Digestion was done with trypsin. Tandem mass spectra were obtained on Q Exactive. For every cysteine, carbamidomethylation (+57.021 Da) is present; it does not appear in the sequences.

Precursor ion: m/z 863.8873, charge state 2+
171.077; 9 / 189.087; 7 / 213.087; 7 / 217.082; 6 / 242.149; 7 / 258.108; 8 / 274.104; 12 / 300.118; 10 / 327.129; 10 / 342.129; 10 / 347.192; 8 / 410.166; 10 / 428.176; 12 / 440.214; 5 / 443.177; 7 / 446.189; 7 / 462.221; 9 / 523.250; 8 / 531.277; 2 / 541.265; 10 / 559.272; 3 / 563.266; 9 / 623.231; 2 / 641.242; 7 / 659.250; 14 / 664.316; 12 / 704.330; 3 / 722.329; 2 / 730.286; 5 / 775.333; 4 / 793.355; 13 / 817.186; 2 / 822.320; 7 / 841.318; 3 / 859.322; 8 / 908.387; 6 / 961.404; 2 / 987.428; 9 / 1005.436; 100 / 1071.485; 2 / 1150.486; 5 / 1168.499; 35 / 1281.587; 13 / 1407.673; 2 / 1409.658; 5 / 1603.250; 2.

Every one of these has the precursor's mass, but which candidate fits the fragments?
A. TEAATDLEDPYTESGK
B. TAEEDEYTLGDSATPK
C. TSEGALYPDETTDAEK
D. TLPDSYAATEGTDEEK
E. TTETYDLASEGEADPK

Candidate C.

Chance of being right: 0.99
Labelled peaks: y3 347.192 | y4 462.221 | y5 563.266 | y6 664.316 | y7 793.355 | y8 908.387 | y9 1005.436 | y10 1168.499 | y11 1281.587 | y13 1409.658 | b2 189.087 | b5 446.189 | b6 559.272 | b7 722.329 | y9-18 987.428 | y10-18 1150.486 | b2-18 171.077 | b3-18 300.118 | b5-18 428.176 | b6-18 541.265 | b7-18 704.330 | a6 531.277 | internal PD 213.087 | internal SE 217.082 | internal GAL 242.149 | internal EGA 258.108 | internal SEG 274.104 | internal PDE 342.129 | internal PDET 443.177 | internal PDETTD 659.250